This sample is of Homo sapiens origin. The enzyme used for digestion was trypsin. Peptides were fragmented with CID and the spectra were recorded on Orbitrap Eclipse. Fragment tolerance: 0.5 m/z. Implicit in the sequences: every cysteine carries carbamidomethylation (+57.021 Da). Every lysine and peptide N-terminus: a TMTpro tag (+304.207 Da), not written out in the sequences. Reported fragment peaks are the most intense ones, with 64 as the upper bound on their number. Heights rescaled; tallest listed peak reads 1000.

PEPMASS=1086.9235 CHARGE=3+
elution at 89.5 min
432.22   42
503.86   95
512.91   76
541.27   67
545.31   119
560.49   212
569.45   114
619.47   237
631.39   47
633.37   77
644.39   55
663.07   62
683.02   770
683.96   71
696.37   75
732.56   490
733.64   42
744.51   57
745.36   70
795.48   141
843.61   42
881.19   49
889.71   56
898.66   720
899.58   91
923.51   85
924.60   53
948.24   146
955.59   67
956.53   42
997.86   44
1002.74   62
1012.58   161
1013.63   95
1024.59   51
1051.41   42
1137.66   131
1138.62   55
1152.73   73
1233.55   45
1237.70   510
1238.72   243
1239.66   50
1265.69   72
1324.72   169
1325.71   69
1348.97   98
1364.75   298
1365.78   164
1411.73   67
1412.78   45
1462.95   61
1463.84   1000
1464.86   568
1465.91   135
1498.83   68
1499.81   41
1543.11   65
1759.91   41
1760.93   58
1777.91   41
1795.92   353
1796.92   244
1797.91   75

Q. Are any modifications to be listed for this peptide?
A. No, none.

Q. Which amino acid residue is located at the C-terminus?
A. Residue: arginine (R).

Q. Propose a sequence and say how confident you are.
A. DLYVQTLQVVPAESSSPQGPLTVLQER, very strong, 99%

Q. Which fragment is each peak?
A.
432.22 → y3+
545.31 → y4+
569.45 → b7++
619.47 → y11++
644.39 → y5+
663.07 → y12++
683.02 → b9++
696.37 → b3+
732.56 → b10++
745.36 → y6+
795.48 → b4+
881.19 → b13++
898.66 → y17++
923.51 → b5+
948.24 → y18++
955.59 → y8+
956.53 → y8+ iso1
1012.58 → y9+
1013.63 → y9+ iso1
1024.59 → b6+
1137.66 → b7+
1138.62 → b7+ iso1
1152.73 → b19++
1237.70 → y11+
1238.72 → y11+ iso1
1265.69 → b8+
1324.72 → y12+
1325.71 → y12+ iso1
1348.97 → b23-H2O++
1364.75 → b9+
1365.78 → b9+ iso1
1411.73 → y13+
1412.78 → y13+ iso1
1463.84 → b10+
1464.86 → b10+ iso1
1498.83 → y14+
1499.81 → y14+ iso1
1760.93 → b13+
1777.91 → y17-H2O+
1795.92 → y17+
1796.92 → y17+ iso1

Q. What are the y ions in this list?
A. y3, y4, y5, y6, y8, y9, y11, y12, y13, y14, y17 and y18.

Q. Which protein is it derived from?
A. Arrestin-C (ARR3, P36575), residues 74 to 100.

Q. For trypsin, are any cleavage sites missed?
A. None were missed.

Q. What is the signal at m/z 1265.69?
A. The ion b8+ accounts for m/z 1265.69: the first 8 residues (DLYVQTLQ), charge 1+.